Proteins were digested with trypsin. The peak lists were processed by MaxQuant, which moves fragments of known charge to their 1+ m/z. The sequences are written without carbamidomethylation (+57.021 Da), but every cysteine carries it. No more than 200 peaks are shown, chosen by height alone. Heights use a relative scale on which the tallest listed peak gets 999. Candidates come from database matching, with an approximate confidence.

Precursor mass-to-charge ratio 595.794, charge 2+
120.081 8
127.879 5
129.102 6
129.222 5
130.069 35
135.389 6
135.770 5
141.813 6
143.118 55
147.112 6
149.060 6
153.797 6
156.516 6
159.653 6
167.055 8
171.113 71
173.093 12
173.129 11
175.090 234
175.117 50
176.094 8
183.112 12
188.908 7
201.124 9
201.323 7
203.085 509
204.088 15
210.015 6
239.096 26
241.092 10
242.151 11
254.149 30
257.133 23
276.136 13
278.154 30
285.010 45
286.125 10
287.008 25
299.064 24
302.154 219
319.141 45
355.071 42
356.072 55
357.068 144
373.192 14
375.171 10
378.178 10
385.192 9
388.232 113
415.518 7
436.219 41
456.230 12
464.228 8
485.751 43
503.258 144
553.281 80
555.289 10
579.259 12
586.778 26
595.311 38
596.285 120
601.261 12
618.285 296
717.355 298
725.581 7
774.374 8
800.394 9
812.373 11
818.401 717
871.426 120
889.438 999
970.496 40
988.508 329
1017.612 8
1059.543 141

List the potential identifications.
1. MAVATVDDNVR 0.99

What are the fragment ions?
{"143.118": "internal AV-CO", "171.113": "internal AV", "173.093": "internal AT", "173.129": "internal TV-CO", "175.090": "a2", "175.117": "y1", "176.094": "a2 iso1", "183.112": "internal TV-H2O", "201.124": "internal TV", "203.085": "b2", "204.088": "b2 iso1", "242.151": "internal AVA", "302.154": "b3", "373.192": "b4", "388.232": "y3", "436.219": "y8-H2O++", "456.230": "b5-H2O", "485.751": "y9-H2O++", "503.258": "y4", "601.261": "y5-NH3", "618.285": "y5", "717.355": "y6", "800.394": "y7-H2O", "818.401": "y7", "871.426": "y8-H2O", "889.438": "y8", "970.496": "y9-H2O", "988.508": "y9", "1059.543": "y10"}